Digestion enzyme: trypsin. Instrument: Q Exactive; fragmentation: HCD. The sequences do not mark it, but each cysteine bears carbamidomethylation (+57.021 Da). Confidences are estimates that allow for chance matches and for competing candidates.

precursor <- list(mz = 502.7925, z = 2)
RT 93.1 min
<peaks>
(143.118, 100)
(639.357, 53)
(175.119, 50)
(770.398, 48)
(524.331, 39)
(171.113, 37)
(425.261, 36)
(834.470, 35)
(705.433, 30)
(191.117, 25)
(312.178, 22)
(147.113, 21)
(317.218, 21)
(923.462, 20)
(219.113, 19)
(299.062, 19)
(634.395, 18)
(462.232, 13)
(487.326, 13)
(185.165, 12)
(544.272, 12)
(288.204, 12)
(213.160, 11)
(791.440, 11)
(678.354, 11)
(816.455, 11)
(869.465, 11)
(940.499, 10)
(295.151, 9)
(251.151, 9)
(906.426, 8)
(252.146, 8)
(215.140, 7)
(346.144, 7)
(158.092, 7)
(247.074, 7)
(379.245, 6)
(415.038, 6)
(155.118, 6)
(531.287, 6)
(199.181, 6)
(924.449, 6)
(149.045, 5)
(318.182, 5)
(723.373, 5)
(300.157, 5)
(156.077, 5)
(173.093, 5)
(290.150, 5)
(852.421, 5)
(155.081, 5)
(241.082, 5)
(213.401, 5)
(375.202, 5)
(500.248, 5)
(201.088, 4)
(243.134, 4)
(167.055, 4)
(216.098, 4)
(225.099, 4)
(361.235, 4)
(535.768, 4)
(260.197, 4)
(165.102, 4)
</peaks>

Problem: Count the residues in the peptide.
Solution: It contains 9 residues.

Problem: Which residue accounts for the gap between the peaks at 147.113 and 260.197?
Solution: The interval measures 113.084 and matches leucine or isoleucine (L/I), residue mass 113.084.

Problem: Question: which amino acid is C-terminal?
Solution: The residue is lysine (K).

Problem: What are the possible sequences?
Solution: GLEANIFLK
Estimated confidence: near certain
Alternative assignments: none in contention

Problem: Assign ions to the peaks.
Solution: 147.113 y1, 260.197 y2, 634.395 y5, 705.433 y6, 834.470 y7, 171.113 b2, 300.157 b3, 816.455 y7-H2O, 143.118 a2, 375.202 int NIF
Probable co-eluting peptide: KIHSQEEAFAVMDVLHR (4+), giving 175.119 y1, 312.178 y2, 379.245 b3, 425.261 y3, 524.331 y4, 639.357 y5, 770.398 y6, 852.421 b7, 869.465 y7, 923.462 b8, 940.499 y8